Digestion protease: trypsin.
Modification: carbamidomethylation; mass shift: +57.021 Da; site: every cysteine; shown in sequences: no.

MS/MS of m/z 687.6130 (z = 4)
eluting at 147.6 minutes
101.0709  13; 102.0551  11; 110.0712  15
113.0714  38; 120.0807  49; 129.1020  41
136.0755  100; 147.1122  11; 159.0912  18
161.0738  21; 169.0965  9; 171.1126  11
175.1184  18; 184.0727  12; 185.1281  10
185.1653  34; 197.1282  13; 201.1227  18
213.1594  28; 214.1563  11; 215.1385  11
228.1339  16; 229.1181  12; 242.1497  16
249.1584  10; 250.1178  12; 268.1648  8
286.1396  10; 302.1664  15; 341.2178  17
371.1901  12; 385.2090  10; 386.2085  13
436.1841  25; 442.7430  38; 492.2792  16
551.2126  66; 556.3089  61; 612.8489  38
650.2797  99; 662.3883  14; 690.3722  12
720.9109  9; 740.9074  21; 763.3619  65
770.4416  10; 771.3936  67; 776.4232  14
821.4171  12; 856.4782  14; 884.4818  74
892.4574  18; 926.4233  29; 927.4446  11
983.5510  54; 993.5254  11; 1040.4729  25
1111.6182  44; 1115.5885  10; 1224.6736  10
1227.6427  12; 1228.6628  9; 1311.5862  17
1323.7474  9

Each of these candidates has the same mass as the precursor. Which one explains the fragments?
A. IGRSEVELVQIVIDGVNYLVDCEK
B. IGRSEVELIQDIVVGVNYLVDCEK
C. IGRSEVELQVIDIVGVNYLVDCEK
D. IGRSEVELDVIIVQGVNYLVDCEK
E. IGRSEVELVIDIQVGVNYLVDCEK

A
Series b and y, matched ions: 21 for A, 12 for B, 16 for C, 12 for D and 14 for E.

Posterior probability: 99%
Peak assignments:
m/z 101.0709: Q immonium
m/z 102.0551: E immonium
m/z 129.1020: y1-H2O
m/z 136.0755: Y immonium
m/z 147.1122: y1
m/z 171.1126: b2
m/z 185.1653: internal-LV-CO
m/z 201.1227: internal-EV-CO
m/z 213.1594: internal-LV
m/z 214.1563: internal-QI-CO
m/z 228.1339: internal-VQ
m/z 229.1181: internal-EV
m/z 242.1497: internal-QI
m/z 286.1396: internal-IDG
m/z 341.2178: internal-LVQ
m/z 385.2090: internal-VIDG
m/z 386.2085: b7^2+
m/z 436.1841: y3
m/z 442.7430: b8^2+
m/z 492.2792: b9^2+
m/z 551.2126: y4
m/z 556.3089: b10^2+
m/z 612.8489: b11^2+
m/z 650.2797: y5
m/z 662.3883: b12^2+
m/z 763.3619: y6
m/z 771.3936: b7
m/z 884.4818: b8
m/z 926.4233: y7
m/z 983.5510: b9
m/z 1040.4729: y8
m/z 1111.6182: b10
m/z 1224.6736: b11
m/z 1227.6427: b22-H2O^2+
m/z 1311.5862: y11
m/z 1323.7474: b12
Looks chimeric with: AEIGIAMGSGTAVAK, 2+, precursor 688.36. Ions: b4 371.1901, y8 690.3722, y9 821.4171, y10 892.4574